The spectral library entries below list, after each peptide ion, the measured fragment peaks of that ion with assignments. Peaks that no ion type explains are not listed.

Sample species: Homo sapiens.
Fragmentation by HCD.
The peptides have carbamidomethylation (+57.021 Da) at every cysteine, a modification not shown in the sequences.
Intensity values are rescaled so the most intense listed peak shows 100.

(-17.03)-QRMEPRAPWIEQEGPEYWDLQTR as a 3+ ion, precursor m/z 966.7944
101.071 17 immonium Q
102.055 12 immonium E
104.053 18 immonium M
136.076 51 immonium Y
159.092 25 immonium W
175.119 28 y1
199.108 13 internal-EP-CO
227.103 27 internal-EP
268.141 28 b2
391.192 22 b6++
500.229 22 a4
517.309 100 y4
528.223 72 b4
632.337 15 y5
689.341 32 b11++
817.891 20 b13++
835.389 23 b7-NH3
959.451 16 b16++
981.479 27 y7
1118.518 20 b9-NH3
1186.078 35 y19++
1191.534 46 b19++
1207.575 18 y9
1264.595 33 y10
1393.636 12 y11
ID confidence: 99%